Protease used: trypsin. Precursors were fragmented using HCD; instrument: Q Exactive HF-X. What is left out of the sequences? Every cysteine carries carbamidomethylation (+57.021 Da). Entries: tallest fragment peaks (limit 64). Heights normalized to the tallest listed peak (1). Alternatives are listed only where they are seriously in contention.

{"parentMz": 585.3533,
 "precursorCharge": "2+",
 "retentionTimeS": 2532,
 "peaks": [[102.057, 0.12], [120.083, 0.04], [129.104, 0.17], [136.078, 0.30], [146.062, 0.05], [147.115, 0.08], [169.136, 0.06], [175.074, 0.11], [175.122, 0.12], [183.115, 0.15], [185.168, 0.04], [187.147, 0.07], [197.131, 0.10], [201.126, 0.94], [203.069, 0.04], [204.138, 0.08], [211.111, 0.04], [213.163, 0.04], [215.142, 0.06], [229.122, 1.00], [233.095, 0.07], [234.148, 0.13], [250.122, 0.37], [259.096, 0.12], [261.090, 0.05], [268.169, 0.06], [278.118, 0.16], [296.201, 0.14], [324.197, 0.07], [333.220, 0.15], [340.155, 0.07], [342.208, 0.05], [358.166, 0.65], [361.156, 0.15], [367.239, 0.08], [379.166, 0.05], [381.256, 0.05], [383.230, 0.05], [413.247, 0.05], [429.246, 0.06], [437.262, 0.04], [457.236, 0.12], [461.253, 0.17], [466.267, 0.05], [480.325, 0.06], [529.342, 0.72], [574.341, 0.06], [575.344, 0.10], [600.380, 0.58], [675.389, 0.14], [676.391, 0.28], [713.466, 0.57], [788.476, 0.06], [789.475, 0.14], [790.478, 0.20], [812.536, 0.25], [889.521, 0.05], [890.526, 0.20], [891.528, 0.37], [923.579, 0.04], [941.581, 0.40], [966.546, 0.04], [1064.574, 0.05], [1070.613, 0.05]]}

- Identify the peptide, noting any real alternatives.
  VEEVIAPVVSK
Confidence: confident

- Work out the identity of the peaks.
  102.06 -> imm. E; 129.10 -> y1-18; 147.12 -> y1; 169.14 -> int(PV-28); 185.17 -> int(VI-28); 197.13 -> int(PV); 201.13 -> a2; 211.11 -> b2-18; 213.16 -> int(VI); 229.12 -> b2; 234.15 -> y2; 259.10 -> int(EE); 268.17 -> int(APV); 296.20 -> int(PVV); 324.20 -> int(EVI-18); 333.22 -> y3; 340.16 -> b3-18; 342.21 -> int(EVI); 358.17 -> b3; 367.24 -> int(APVV); 381.26 -> int(VIAP); 413.25 -> int(EVIA); 457.24 -> b4; 529.34 -> y5; 600.38 -> y6; 713.47 -> y7; 812.54 -> y8; 941.58 -> y9
Another precursor seems to contribute: NYTITLGASAR (2+), giving 175.12 -> y1; 278.12 -> b2; 379.17 -> b3; 461.25 -> y5; 574.34 -> y6; 675.39 -> y7; 788.48 -> y8; 889.52 -> y9